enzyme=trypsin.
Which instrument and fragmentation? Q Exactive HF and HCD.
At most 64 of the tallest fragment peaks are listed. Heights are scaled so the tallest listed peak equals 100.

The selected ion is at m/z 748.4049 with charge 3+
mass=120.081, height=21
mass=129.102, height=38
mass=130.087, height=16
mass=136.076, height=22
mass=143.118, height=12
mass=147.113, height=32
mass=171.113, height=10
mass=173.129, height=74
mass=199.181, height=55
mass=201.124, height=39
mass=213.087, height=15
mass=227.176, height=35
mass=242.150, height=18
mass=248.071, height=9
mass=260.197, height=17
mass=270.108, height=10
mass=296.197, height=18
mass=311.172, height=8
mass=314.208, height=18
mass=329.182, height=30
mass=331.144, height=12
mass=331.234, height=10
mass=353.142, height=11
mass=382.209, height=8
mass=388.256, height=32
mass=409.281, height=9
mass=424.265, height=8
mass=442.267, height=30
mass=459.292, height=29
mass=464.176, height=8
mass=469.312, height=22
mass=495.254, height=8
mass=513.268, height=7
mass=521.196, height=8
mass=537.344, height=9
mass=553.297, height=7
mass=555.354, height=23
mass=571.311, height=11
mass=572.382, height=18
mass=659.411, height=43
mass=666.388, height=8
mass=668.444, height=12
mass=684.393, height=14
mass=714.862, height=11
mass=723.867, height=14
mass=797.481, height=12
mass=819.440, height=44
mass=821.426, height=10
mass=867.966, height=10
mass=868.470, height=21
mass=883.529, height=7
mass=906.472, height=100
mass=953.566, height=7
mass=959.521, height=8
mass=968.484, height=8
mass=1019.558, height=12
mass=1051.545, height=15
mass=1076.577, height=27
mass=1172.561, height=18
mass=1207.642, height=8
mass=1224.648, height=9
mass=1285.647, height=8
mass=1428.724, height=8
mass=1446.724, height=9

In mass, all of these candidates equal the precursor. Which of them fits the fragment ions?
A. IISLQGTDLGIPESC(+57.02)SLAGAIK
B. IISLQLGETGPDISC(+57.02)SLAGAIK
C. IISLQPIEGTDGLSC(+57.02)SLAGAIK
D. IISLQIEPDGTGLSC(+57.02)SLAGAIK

The answer is IISLQIEPDGTGLSC(+57.02)SLAGAIK, option D.

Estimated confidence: confident
Marked peaks:
| m/z | ion |
|---|---|
| 129.102 | y1-H2O |
| 130.087 | y1-NH3 |
| 143.118 | GL-CO internal |
| 147.113 | y1 |
| 171.113 | GL internal |
| 173.129 | IS-CO internal |
| 199.181 | a2 |
| 201.124 | IS internal |
| 213.087 | PD internal |
| 227.176 | b2 |
| 242.150 | LQ internal |
| 248.071 | SC(+57.02) internal |
| 260.197 | y2 |
| 270.108 | PDG internal |
| 296.197 | b3-H2O |
| 311.172 | SLQ-H2O internal |
| 314.208 | b3 |
| 329.182 | SLQ internal |
| 331.234 | y3 |
| 388.256 | y4 |
| 409.281 | b4-H2O |
| 442.267 | y5-NH3 |
| 459.292 | y5 |
| 537.344 | b5-H2O |
| 555.354 | b5 |
| 572.382 | y6 |
| 659.411 | y7 |
| 714.862 | y15-H2O(2+) |
| 723.867 | y15(2+) |
| 797.481 | b7 |
| 819.440 | y8 |
| 906.472 | y9 |
| 1019.558 | y10 |
| 1076.577 | y11 |
| 1224.648 | b12 |
| 1428.724 | y15-H2O |
| 1446.724 | y15 |